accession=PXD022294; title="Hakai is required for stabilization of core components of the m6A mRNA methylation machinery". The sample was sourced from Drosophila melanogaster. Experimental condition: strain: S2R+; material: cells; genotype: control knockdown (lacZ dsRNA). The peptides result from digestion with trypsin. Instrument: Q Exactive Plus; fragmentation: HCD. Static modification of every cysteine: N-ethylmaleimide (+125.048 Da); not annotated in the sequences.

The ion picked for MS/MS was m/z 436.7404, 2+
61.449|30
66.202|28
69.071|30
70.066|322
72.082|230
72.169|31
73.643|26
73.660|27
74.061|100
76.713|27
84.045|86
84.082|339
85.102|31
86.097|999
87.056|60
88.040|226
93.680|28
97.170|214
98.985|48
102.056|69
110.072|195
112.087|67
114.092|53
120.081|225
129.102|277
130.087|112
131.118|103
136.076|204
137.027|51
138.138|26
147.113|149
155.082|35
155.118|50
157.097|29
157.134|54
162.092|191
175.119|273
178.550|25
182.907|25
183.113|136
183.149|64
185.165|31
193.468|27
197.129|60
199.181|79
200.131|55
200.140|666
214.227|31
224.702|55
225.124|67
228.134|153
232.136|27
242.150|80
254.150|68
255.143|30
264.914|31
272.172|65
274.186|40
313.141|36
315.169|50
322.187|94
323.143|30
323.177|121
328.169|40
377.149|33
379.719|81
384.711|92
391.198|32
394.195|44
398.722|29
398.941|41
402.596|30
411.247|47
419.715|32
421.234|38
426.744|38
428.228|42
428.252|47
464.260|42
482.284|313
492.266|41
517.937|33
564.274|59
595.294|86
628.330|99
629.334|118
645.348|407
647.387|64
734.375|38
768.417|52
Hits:
1. NLYAHVR (confidence 99%)
PTMs: none | Chemical formula: C39H61N13O10 | Calculated mass: 871.4664 Da | Precursor mass error: -0.2 ppm | Cleavages seen: 6 of 6 | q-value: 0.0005 | Order taken from the database: none
Ion assignments: 72.082 -> immonium V | 86.097 -> immonium L/I | 87.056 -> a1 | 110.072 -> immonium H | 112.087 -> immonium R-17 | 136.076 -> immonium Y | 175.119 -> y1 | 200.140 -> a2 | 228.134 -> b2 | 274.186 -> y2 | 323.177 -> y5^2 | 379.719 -> y6^2 | 391.198 -> b3 | 411.247 -> y3 | 428.228 -> prec-17^2 | 482.284 -> y4 | 645.348 -> y5